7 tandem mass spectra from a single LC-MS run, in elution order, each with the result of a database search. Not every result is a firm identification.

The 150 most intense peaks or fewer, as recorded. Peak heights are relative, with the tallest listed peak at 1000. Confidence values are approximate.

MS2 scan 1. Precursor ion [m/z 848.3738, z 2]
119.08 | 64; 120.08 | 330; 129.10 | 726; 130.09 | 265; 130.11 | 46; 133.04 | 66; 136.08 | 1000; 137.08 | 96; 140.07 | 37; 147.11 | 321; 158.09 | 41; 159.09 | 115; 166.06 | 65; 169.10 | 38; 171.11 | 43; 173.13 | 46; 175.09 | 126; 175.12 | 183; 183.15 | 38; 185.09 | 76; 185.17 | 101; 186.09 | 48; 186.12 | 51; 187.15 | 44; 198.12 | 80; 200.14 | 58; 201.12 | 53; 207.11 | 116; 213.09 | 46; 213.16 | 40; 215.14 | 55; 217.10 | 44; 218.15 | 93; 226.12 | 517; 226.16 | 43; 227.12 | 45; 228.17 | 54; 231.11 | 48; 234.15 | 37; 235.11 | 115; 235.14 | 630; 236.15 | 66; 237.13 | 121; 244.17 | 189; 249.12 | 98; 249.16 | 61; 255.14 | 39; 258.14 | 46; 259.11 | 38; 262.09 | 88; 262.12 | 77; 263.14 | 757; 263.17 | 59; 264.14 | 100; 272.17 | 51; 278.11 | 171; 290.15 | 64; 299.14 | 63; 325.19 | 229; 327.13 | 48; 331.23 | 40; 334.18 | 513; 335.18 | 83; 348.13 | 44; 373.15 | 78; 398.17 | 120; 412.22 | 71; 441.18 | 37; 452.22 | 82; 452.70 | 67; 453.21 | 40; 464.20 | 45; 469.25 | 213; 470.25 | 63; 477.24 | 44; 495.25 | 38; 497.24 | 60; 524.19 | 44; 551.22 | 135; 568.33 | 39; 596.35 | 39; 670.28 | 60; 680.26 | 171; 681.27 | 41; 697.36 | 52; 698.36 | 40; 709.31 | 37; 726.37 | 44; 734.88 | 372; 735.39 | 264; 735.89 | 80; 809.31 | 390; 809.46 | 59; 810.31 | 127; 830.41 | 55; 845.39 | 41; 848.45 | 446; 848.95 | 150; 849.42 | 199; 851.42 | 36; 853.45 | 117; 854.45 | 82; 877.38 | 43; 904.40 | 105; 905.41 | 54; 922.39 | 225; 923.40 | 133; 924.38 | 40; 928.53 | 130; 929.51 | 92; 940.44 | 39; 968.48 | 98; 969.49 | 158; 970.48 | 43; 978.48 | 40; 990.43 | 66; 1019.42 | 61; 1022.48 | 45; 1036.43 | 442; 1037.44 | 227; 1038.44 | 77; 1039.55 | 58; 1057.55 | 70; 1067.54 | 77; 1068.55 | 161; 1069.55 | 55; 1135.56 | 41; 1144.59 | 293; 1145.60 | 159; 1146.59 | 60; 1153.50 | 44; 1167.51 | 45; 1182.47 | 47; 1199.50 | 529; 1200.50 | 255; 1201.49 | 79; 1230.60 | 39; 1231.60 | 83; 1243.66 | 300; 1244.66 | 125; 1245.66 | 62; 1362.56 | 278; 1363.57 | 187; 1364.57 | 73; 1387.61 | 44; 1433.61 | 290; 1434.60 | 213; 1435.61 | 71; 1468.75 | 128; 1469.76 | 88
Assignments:
- y1 +R, 175.12
- y3 +C[+57.0215]T[+27.9949], 464.20
- y4 +S, 551.22
- y5 +E, 680.26
- y6 +E, 809.31
- y7 +L, 922.39
- y8 +N, 1036.43
- y9 +Y, 1199.50
- y10 +Y, 1362.56
- y11 +A, 1433.61
- b2 +VY, 263.14
- b3 +A, 334.18
- b4 +Y, 497.24
- y1-NH3, 158.09
- y7-H2O^2+, 452.70
- y8-NH3, 1019.42
- y9-NH3, 1182.47
- a2, 235.14
- internal YAY, 398.17
- internal YYN, 441.18
- imm(C(cam)), 133.04
- imm(Y), 136.08
- imm(Y) isotope, 137.08
- a2 isotope, 236.15
- b2 isotope, 264.14
- b3 isotope, 335.18
- y7-H2O^2+ isotope, 453.21
- y5 isotope, 681.27
- y6 isotope, 810.31
- y7 isotope, 923.40
- y8 isotope, 1037.44
- y8 2nd isotope, 1038.44
- y9 isotope, 1200.50
- y10 isotope, 1363.57
- y10 2nd isotope, 1364.57
- y11 isotope, 1434.60
- y11 2nd isotope, 1435.61
Interpretation: VYAYYNLEESC[+57.0215]T[+27.9949]R
How sure: 70%
Next best: VYAYYNLEES[+27.9949]C[+57.0215]TR (confidence 20%)
Source protein: Complement C3 (C3, P01024) | Neutral mass: 1694.733 Da

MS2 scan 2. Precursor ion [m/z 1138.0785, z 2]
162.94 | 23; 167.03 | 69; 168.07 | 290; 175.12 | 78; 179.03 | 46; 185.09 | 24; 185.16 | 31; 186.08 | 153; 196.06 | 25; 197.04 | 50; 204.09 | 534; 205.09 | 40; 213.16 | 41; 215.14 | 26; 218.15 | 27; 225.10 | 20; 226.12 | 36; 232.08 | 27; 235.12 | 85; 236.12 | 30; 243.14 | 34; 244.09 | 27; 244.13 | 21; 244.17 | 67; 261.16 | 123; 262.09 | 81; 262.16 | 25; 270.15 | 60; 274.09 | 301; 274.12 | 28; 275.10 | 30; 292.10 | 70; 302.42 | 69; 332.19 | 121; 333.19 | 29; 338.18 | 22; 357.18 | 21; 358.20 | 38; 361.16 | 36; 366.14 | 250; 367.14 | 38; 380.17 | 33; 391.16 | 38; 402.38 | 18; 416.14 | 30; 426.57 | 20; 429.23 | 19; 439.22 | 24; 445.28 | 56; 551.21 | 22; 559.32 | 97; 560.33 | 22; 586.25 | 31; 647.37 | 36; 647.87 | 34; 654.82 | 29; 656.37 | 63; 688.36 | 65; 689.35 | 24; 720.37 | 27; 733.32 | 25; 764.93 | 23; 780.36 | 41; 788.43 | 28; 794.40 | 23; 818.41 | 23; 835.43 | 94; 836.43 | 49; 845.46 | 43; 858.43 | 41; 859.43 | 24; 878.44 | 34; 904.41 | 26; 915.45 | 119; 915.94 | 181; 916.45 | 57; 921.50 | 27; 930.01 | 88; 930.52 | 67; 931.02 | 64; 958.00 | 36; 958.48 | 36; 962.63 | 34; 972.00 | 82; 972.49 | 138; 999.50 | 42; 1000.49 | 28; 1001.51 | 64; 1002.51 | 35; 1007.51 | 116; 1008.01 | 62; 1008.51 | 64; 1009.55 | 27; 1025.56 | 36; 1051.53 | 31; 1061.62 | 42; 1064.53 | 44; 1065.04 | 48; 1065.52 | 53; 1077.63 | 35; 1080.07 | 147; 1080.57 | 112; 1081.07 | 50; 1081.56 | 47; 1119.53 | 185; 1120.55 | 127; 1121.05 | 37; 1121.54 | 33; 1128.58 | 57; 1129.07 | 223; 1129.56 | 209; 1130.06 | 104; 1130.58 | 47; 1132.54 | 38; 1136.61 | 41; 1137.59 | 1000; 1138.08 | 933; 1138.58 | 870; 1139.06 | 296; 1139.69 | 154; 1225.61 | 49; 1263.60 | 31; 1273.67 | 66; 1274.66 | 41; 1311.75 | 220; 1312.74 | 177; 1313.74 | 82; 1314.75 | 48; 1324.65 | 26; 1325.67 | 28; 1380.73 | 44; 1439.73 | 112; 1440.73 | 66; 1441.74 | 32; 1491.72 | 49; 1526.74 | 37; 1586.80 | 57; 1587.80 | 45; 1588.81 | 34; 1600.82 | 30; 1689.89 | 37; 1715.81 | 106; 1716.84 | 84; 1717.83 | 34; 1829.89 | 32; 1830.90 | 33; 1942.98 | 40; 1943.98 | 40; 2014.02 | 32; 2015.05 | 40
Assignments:
- y2 +NK, 261.16
- y3 +A, 332.19
- y4 +L, 445.28
- y5 +N, 559.32
- y6 +E, 688.36
- y7 +F, 835.43
- y11, 1273.67
- y14 +FVK[+42.0106], 1689.89
- y14^2+, 845.46
- b3 +DGA, 244.09
- b5 +GD, 416.14
- b7 +VA, 586.25
- b8 +F, 733.32
- b15^2+, 794.40
- b16 +E, 1716.84
- b17^2+ +N, 915.94
- b18^2+ +L, 972.49
- y2-H2O, 243.14
- y2-NH3, 244.13
- y7-NH3, 818.41
- y16-H2O^2+, 921.50
- y18-H2O, 2014.02
- y18-NH3, 2015.05
- y18-H2O^2+, 1007.51
- b11-H2O, 1121.54
- b19-NH3^2+, 999.50
- parent-H2O^2+, 1129.07
- parent^2+, 1138.08
- internal ENL, 357.18
- internal FEN, 391.16
- y2 isotope, 262.16
- y3 isotope, 333.19
- y7 isotope, 836.43
- b17^2+ isotope, 916.45
- y18-H2O^2+ isotope, 1008.01
- y18-H2O^2+ 2nd isotope, 1008.51
- parent-H2O^2+ isotope, 1129.56
- parent-H2O^2+ 2nd isotope, 1130.06
- parent^2+ isotope, 1138.58
- y11 isotope, 1274.66
- b16 isotope, 1717.83
Interpretation: DGAGDVAFVK[+42.0106]HSTIFENLANK
How sure: 65%
Next best: anything else (confidence 35%)
Neutral mass: 2274.142 Da

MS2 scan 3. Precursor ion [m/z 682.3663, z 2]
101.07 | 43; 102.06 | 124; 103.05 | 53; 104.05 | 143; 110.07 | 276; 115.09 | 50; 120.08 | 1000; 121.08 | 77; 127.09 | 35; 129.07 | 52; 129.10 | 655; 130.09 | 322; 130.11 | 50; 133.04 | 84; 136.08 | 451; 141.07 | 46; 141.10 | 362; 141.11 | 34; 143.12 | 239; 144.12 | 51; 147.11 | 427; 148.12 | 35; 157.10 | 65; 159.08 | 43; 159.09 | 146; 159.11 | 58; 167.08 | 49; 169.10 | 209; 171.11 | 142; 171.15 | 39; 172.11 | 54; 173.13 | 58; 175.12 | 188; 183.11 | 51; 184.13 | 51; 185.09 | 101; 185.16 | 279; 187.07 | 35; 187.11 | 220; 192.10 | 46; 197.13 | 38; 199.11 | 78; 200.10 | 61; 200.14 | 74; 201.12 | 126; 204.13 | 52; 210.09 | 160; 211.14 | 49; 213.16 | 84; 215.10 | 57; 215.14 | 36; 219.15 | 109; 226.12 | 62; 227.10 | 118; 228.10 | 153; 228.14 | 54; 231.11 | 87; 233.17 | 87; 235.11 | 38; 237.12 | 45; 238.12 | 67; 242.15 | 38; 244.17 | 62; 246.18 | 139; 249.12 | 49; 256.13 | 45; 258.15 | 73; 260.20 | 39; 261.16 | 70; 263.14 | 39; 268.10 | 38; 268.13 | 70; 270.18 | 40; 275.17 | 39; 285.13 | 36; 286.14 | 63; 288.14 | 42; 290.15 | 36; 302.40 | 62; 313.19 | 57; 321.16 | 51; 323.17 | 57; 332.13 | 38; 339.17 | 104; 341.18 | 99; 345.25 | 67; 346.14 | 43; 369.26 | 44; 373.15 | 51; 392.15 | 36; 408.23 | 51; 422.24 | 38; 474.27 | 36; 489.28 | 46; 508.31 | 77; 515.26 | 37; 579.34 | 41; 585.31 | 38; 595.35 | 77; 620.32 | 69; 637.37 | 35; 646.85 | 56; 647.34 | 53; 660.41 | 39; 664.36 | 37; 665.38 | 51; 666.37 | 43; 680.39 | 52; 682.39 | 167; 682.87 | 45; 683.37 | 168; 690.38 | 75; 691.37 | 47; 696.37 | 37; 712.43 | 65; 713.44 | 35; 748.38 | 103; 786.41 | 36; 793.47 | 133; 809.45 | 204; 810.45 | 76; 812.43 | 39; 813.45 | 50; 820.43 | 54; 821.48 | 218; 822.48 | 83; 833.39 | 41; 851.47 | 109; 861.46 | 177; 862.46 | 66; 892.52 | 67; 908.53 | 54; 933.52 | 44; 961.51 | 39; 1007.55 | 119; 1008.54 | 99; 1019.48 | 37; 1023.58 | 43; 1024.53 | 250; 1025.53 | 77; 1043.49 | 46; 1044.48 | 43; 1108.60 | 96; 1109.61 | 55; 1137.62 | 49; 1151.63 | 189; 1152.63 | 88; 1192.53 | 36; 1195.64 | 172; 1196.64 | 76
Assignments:
- y1 +K, 147.11
- y2 +V, 246.18
- y3 +V, 345.25
- y4 +Y, 508.31
- y5 +A, 579.34
- y7 +LT[+27.9949], 821.48
- y8 +W, 1007.55
- y9 +T, 1108.60
- y10 +S, 1195.64
- y11^2+ +P, 646.85
- b2 +AP, 169.10
- b3 +S, 256.13
- b9, 1019.48
- y1-H2O, 129.10
- y1-NH3, 130.09
- y6-H2O, 690.38
- b3-H2O, 238.12
- b4-H2O, 339.17
- a2, 141.10
- a3, 228.14
- internal PST-H2O, 268.13
- internal PST, 286.14
- internal PSTWL, 585.31
- imm(Y), 136.08
- imm(W), 159.09
- y1-H2O isotope, 130.11
- y1 isotope, 148.12
- y11^2+ isotope, 647.34
- y6-H2O isotope, 691.37
- y7 isotope, 822.48
- y9 isotope, 1109.61
- y10 isotope, 1196.64
Interpretation: APSTWLT[+27.9949]AYVVK
How sure: 80%
Next best: anything else (confidence 20%)
Neutral mass: 1362.718 Da

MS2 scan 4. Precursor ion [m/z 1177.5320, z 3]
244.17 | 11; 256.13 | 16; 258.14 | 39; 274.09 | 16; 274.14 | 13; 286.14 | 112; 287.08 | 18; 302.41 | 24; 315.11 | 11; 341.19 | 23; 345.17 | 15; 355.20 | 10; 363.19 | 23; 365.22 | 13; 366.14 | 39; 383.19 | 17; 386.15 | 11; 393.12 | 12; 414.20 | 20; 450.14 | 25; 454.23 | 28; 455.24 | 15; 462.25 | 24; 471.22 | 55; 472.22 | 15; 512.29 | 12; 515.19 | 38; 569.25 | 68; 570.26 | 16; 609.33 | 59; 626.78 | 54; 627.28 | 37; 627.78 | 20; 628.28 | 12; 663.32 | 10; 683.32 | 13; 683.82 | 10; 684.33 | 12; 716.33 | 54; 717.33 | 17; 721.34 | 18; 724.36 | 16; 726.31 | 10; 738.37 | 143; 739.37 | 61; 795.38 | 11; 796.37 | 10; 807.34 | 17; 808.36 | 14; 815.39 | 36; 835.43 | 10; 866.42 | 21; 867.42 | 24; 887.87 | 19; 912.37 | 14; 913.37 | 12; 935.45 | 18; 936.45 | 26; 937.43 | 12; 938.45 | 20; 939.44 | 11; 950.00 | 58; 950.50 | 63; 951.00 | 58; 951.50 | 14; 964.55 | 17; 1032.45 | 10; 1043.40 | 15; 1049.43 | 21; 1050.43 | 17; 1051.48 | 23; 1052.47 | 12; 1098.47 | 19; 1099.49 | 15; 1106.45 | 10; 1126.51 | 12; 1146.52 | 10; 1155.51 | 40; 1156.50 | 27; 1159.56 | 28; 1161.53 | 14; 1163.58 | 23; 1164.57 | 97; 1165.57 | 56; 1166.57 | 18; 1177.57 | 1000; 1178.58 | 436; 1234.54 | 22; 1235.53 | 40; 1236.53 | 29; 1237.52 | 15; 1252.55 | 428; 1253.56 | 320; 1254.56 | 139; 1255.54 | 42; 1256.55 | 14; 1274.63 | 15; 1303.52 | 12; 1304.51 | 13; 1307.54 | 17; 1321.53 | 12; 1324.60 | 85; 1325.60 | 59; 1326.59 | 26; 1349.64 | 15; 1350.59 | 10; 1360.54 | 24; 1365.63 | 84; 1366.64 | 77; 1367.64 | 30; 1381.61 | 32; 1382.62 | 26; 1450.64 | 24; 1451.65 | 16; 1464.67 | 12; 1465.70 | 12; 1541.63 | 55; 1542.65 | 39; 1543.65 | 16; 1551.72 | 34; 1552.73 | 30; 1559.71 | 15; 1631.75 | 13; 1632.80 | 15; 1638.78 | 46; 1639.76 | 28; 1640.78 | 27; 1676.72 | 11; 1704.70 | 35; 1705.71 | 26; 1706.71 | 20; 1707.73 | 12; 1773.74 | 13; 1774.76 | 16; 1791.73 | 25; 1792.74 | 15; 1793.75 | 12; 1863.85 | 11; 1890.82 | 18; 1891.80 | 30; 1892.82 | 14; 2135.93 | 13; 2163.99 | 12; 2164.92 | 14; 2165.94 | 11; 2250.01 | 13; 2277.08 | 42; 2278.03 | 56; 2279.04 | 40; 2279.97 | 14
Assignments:
- y3 +HGK, 341.19
- y6 +PWN, 738.37
- y7 +E, 867.42
- y9 +C[+57.0215]A, 1098.47
- y10 +G, 1155.51
- y11 +P, 1252.55
- y11^2+, 626.78
- y12 +L, 1365.63
- y12^2+, 683.32
- y14 +SV, 1551.72
- y15 +S, 1638.78
- b3 +SAV, 258.14
- b9, 938.45
- b12 +DLC[+57.0215], 1326.59
- b17, 1892.82
- y6-NH3, 721.34
- y10-H2O^2+, 569.25
- y11-H2O, 1234.54
- y11-NH3, 1235.53
- internal SVS-H2O, 256.13
- internal SVS, 274.14
- internal PGC[+57.0215], 315.11
- internal PGC[+57.0215]A, 386.15
- internal PGC[+57.0215]AE, 515.19
- internal P[+15.9949]PERDL, 724.36
- y12^2+ isotope, 683.82
- y12^2+ 2nd isotope, 684.33
- y6 isotope, 739.37
- y11-NH3 isotope, 1236.53
- y11 isotope, 1253.56
- y11 2nd isotope, 1254.56
- y12 isotope, 1366.64
- y12 2nd isotope, 1367.64
- y14 isotope, 1552.73
Interpretation: SAVQGP[+15.9949]PERDLC[+57.0215]GC[+57.0215]YSVSSVLPGC[+57.0215]AEPWNHGK
How sure: 15%
Next best: SAVQGPP[+15.9949]ERDLC[+57.0215]GC[+57.0215]YSVSSVLPGC[+57.0215]AEPWNHGK (confidence 15%); anything else (confidence 70%)
Neutral mass: 3529.574 Da

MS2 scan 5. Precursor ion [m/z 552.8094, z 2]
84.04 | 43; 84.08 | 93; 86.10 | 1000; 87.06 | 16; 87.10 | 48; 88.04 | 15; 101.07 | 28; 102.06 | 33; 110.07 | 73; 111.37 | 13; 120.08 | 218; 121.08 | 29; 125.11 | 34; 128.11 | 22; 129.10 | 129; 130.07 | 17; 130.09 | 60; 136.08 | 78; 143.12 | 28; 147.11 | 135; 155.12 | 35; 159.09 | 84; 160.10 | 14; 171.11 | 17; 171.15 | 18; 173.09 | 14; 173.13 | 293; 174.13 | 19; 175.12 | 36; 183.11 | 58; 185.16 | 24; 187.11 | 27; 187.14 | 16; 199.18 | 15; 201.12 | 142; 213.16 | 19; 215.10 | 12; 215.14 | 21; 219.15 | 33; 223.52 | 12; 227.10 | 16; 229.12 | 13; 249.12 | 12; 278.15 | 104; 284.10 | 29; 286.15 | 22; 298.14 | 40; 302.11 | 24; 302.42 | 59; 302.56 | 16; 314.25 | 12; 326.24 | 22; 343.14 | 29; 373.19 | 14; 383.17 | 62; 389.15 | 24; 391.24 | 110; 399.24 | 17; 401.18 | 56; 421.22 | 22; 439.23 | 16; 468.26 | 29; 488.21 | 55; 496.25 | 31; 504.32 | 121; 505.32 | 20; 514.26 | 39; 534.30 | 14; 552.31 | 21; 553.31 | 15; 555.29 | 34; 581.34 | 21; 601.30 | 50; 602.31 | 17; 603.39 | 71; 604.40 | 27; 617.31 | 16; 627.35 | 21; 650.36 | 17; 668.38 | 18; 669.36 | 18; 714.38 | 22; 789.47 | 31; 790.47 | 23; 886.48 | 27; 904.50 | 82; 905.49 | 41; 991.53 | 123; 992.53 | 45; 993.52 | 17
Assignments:
- y1 +K, 147.11
- y2 +M, 278.15
- y3 +L, 391.24
- y4 +L, 504.32
- y5 +V, 603.39
- y6 +W, 789.47
- y7 +S[+27.9949], 904.50
- y8 +S, 991.53
- b2 +LS, 201.12
- b5 +S[+27.9949]WV, 601.30
- b6 +L, 714.38
- y1-H2O, 129.10
- y1-NH3, 130.09
- y7-H2O, 886.48
- b2-H2O, 183.11
- b3-H2O, 298.14
- a2, 173.13
- internal VL-CO, 185.16
- internal VL, 213.16
- internal S[+27.9949]W-H2O, 284.10
- internal S[+27.9949]W, 302.11
- internal VLL, 326.24
- internal S[+27.9949]WV-H2O, 383.17
- internal SS[+27.9949]W, 389.15
- internal WVL, 399.24
- internal S[+27.9949]WV, 401.18
- internal SS[+27.9949]WV, 488.21
- internal S[+27.9949]WVL, 514.26
- imm(K-NH3), 84.08
- imm(L/I), 86.10
- imm(W), 159.09
- imm(L/I) isotope, 87.10
- imm(W) isotope, 160.10
- a2 isotope, 174.13
- y6 isotope, 790.47
- y7 isotope, 905.49
- y8 isotope, 992.53
- y8 2nd isotope, 993.52
Interpretation: LSS[+27.9949]WVLLMK
How sure: 90%
Modified residues: formylation on S3 | Theoretical neutral mass: 1103.6049 Da | Bonds covered: 8 of 8 | Source protein: Alpha-1-antitrypsin (SERPINA1, P01009) | Neutral mass: 1103.604 Da

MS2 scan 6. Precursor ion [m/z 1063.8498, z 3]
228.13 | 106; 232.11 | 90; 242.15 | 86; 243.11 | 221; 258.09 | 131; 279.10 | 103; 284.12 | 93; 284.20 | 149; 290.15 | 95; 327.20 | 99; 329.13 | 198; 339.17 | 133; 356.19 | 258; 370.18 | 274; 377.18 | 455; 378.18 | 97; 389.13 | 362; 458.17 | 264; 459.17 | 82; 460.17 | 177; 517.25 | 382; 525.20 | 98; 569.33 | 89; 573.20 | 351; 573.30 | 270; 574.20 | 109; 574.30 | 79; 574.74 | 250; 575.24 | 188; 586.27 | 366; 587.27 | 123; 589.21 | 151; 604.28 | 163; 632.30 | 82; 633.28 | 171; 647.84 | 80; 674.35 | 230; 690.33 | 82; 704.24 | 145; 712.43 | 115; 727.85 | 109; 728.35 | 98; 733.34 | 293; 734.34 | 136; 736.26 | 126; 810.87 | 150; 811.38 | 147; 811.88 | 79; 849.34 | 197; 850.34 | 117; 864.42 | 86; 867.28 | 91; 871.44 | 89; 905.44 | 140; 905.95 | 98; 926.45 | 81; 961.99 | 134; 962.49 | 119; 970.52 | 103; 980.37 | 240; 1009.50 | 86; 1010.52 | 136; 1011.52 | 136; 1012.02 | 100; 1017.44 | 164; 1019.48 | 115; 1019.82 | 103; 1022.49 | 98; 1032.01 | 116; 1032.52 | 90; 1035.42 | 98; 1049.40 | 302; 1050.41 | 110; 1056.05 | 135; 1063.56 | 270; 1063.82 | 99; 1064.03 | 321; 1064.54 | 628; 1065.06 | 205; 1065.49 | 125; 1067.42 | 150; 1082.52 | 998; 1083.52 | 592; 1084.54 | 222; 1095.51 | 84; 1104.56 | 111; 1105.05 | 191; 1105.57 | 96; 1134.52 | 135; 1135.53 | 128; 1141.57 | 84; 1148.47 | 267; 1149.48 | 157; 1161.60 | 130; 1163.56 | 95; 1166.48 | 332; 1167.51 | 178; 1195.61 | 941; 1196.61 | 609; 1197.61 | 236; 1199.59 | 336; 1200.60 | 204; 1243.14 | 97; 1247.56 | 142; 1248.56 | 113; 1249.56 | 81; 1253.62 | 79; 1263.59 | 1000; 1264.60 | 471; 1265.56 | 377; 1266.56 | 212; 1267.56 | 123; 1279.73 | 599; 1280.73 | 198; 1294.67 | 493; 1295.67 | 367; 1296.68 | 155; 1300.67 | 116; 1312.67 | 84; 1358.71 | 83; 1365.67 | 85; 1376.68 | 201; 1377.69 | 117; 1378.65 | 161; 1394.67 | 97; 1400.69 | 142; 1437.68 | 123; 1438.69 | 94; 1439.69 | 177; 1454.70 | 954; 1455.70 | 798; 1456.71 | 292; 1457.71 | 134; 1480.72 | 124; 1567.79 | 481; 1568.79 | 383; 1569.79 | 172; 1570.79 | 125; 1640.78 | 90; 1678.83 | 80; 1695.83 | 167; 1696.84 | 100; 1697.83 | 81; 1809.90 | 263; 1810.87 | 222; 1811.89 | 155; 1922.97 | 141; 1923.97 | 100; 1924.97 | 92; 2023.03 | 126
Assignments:
- y2 +DR, 290.15
- y3 +S, 377.18
- y5 +PV, 573.30
- y6 +T, 674.35
- y23^2+, 1365.67
- b3 +MPC[+57.0215], 389.13
- b4 +A, 460.17
- b5 +E, 589.21
- b6 +D, 704.24
- b8 +YL, 980.37
- b9 +S, 1067.42
- b10 +V, 1166.48
- b11 +V, 1265.56
- b12 +L, 1378.65
- y12-NH3, 1439.69
- b9-H2O, 1049.40
- b10-H2O, 1148.47
- b11-H2O, 1247.56
- internal VLN, 327.20
- internal PC[+57.0215]A, 329.13
- internal LNQ, 356.19
- internal PC[+57.0215]AE, 458.17
- internal PC[+57.0215]AEDY, 736.26
- internal PC[+57.0215]AE isotope, 459.17
- y5 isotope, 574.30
- b9-H2O isotope, 1050.41
- b11-H2O isotope, 1248.56
- b11-H2O 2nd isotope, 1249.56
- b11 isotope, 1266.56
Interpretation: MPC[+57.0215]AEDYLSVVLNQLC[+57.0215]VLH[+15.9949]EKTPVSDR
How sure: 65%
Next best: anything else (confidence 35%)
Neutral mass: 3188.528 Da

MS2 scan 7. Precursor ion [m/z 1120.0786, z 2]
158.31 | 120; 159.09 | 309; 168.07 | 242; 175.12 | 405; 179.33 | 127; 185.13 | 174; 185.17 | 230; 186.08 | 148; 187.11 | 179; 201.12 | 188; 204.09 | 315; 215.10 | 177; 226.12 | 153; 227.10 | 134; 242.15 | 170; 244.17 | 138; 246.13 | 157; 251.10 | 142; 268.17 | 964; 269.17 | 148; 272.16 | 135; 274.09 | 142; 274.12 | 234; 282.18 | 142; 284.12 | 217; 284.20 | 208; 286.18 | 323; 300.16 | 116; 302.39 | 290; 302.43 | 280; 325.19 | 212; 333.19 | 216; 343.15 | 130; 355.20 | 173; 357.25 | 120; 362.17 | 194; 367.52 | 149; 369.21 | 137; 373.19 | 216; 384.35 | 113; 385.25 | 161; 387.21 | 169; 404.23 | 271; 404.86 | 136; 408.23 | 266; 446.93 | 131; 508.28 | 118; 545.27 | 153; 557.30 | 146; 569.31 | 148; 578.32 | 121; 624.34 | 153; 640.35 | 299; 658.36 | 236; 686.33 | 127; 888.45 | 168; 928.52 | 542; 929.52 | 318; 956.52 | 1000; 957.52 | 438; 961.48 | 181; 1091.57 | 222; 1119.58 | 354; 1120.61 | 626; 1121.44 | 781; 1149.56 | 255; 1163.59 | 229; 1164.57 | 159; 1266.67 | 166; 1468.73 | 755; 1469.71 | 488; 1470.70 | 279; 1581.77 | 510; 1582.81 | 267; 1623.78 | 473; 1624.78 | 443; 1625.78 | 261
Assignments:
- y2 +WK, 333.19
- y3 +A, 404.23
- y9, 928.52
- y10 +Y, 1091.57
- y13 +S[+27.9949]DF, 1468.73
- y14 +I, 1581.77
- b3 +ATL, 286.18
- b4 +V, 385.25
- b5 +C[+57.0215], 545.27
- b6 +L, 658.36
- y3-NH3, 387.21
- b3-H2O, 268.17
- b6-H2O, 640.35
- a4, 357.25
- internal PGA, 226.12
- internal AVT, 272.16
- internal PGAV, 325.19
- internal LVC[+57.0215], 373.19
- imm(W), 159.09
- b3-H2O isotope, 269.17
Interpretation: ATLVC[+57.0215]LIS[+27.9949]DFYPGAVTVAWK
How sure: 20%
Next best: ATLVC[+57.0215]LISDFYPGAVT[+27.9949]VAWK (confidence 15%); anything else (confidence 65%)
Neutral mass: 2238.143 Da

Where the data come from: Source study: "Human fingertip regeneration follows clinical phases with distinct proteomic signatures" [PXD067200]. Taxonomy: Homo sapiens. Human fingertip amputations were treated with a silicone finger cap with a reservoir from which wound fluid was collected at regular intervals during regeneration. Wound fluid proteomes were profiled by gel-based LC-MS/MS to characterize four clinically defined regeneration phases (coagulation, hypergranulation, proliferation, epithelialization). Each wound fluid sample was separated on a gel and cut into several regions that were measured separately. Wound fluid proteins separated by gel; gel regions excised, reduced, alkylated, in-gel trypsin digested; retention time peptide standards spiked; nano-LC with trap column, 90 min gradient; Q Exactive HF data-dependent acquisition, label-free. Proteolytic enzyme: trypsin. MS used: Q Exactive HF.